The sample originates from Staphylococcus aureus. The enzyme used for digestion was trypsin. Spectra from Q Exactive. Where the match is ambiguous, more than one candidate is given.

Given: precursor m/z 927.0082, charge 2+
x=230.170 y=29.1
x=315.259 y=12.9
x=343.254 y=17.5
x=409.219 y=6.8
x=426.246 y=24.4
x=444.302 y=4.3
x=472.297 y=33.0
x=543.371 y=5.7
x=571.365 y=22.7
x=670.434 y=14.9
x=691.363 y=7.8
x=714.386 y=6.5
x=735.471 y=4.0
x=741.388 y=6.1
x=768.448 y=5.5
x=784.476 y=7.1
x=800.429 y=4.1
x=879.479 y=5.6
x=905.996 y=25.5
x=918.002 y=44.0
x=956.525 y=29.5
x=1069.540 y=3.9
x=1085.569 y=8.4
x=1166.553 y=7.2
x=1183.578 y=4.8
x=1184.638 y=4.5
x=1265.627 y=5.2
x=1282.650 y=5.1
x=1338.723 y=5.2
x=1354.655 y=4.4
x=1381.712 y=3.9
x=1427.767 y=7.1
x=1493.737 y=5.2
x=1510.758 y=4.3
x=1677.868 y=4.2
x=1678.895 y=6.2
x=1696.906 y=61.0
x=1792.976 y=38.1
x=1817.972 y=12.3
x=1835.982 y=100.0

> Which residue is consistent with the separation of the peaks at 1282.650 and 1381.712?
Measured gap 99.062 versus residue mass 99.068: a match to valine (V).

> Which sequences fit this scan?
[TMT6plex]-IEVVNGDEVSRPGPR (0.99)

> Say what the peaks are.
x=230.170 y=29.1 tag ion
x=315.259 y=12.9 a1
x=343.254 y=17.5 b1
x=409.219 y=6.8 y4-NH3
x=426.246 y=24.4 y4
x=444.302 y=4.3 a2
x=472.297 y=33.0 b2
x=543.371 y=5.7 a3
x=571.365 y=22.7 b3
x=670.434 y=14.9 b4
x=691.363 y=7.8 y13(2+)
x=714.386 y=6.5 b11(2+)
x=735.471 y=4.0 unassigned
x=741.388 y=6.1 unassigned
x=768.448 y=5.5 y7
x=784.476 y=7.1 b5
x=800.429 y=4.1 unassigned
x=879.479 y=5.6 y8-H2O
x=905.996 y=25.5 unassigned
x=918.002 y=44.0 parent-H2O(2+)
x=956.525 y=29.5 b7
x=1069.540 y=3.9 y10
x=1085.569 y=8.4 b8
x=1166.553 y=7.2 y11-NH3
x=1183.578 y=4.8 y11
x=1184.638 y=4.5 b9
x=1265.627 y=5.2 y12-NH3
x=1282.650 y=5.1 y12
x=1338.723 y=5.2 unassigned
x=1354.655 y=4.4 unassigned
x=1381.712 y=3.9 y13
x=1427.767 y=7.1 b11
x=1493.737 y=5.2 y14-NH3
x=1510.758 y=4.3 y14
x=1677.868 y=4.2 unassigned
x=1678.895 y=6.2 b14
x=1696.906 y=61.0 unassigned
x=1792.976 y=38.1 unassigned
x=1817.972 y=12.3 unassigned
x=1835.982 y=100.0 unassigned

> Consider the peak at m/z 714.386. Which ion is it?
At m/z 714.386: b11(2+), corresponding to the first 11 residues (IEVVNGDEVSR), charge 2+.

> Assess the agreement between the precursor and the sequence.
Calculated m/z: 927.0076; error: +0.7 ppm.